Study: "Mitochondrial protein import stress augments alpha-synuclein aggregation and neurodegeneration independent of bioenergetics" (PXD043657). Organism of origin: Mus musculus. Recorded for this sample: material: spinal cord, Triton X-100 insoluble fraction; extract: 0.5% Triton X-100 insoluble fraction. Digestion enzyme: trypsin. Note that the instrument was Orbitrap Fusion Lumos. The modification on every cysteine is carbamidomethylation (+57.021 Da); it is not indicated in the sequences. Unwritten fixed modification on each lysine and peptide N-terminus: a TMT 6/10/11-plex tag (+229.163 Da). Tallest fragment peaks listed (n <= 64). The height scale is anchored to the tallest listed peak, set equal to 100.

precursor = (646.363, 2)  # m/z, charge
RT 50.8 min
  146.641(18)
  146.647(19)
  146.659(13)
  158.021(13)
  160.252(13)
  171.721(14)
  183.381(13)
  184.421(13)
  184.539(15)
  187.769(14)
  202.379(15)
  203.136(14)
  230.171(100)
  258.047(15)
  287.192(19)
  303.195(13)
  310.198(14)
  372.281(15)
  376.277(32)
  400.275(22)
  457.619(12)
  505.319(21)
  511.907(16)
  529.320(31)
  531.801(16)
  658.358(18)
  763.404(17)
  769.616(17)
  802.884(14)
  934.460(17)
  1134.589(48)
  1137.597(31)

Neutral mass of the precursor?
1290.711 Da, the result of (m/z minus 1.00728) times 2.

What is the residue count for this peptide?
A total of 7 residues.

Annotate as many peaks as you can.
y1+ +K 376.277 | y2+ +E 505.319 | y4+ +EE 763.404 | b1+ +G 287.192 | b2+ +L 400.275 | b3+ +E 529.320 | b4+ +E 658.358 | a2+ 372.281 | intact tag 230.171

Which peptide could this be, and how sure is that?
GLEEEEK
Reliability: 0.99

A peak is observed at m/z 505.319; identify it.
That peak, m/z 505.319, is y2+: the last 2 residues (EK), charge 1+.

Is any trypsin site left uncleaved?
Missed cleavages: none.

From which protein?
ATP-dependent RNA helicase DHX29 (Dhx29, Q6PGC1), residues 249 to 255.